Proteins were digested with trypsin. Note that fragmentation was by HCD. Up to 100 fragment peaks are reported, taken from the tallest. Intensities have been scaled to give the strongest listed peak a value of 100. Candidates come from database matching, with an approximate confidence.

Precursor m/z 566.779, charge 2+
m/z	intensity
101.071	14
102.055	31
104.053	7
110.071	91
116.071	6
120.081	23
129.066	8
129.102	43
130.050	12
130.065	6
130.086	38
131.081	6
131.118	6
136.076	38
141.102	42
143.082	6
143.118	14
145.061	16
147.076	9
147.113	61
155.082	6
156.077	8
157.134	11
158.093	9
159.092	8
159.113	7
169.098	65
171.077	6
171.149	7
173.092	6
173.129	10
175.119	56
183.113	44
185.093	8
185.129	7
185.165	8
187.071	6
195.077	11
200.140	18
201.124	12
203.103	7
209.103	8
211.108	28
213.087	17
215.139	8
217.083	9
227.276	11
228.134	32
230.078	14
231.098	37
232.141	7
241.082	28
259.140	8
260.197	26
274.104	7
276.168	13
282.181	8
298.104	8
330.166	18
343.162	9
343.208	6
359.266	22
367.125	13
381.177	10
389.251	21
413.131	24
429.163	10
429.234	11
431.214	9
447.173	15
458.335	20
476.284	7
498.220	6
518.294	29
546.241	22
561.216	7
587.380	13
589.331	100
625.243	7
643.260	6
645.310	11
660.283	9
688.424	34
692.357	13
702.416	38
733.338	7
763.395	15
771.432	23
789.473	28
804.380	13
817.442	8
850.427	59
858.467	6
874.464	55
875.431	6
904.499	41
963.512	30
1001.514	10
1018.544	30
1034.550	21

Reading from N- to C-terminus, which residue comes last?
R (arginine).

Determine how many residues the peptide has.
Number of residues: 10.

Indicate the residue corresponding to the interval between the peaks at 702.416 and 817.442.
The peaks are 115.026 apart, matching aspartate (D) with residue mass 115.027.

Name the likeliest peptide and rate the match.
EEGDIAEITR (prob. 0.99)

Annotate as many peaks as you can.
  175.119 y1
  276.168 y2
  389.251 y3
  518.294 y4
  589.331 y5
  702.416 y6
  817.442 y7
  874.464 y8
  158.093 y1-NH3
  259.140 y2-NH3
  241.082 b2-H2O
  298.104 b3-H2O
  413.131 b4-H2O
  102.055 a1
  231.098 a2

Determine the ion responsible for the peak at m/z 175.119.
The ion at m/z 175.119 is y1, corresponding to the last residue (R), charge 1+.